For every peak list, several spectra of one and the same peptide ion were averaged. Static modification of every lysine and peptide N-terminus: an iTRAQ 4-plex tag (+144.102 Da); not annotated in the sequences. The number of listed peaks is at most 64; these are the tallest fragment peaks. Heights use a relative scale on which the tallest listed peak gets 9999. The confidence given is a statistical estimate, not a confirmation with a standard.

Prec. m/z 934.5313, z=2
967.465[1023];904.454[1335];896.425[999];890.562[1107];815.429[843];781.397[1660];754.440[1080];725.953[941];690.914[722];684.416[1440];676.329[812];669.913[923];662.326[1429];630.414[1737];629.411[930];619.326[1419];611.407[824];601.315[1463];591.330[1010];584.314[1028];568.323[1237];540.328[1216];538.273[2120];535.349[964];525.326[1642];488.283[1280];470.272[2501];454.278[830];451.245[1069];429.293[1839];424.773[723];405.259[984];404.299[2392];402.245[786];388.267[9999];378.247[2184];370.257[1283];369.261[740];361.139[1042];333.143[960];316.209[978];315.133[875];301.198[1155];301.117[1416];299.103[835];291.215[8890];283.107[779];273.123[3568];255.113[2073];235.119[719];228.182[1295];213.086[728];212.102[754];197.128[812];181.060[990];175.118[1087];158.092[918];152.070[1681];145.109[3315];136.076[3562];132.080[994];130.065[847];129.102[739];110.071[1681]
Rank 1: IETMLGDVAVAVHPK, probability 99%
Modified residues: only the fixed ones | Theoretical neutral mass: 1867.0481 Da | Share of listed intensity explained: 36% | Residues whose order the peaks leave open: I1-T3, L5-D7, V8-V12
Labelled peaks: y2+ at 388.27; y1+ at 291.22; intact tag at 145.11; b3-H2O+ at 470.27; immonium H at 110.07; y3+ at 525.33; b4-H2O+ at 601.32; b4+ at 619.33; b7+ at 904.45; y2-H2O+ at 370.26; b3+ at 488.28; a4+ at 591.33

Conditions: The sample was obtained from Plasmodium falciparum. Fragmentation: HCD.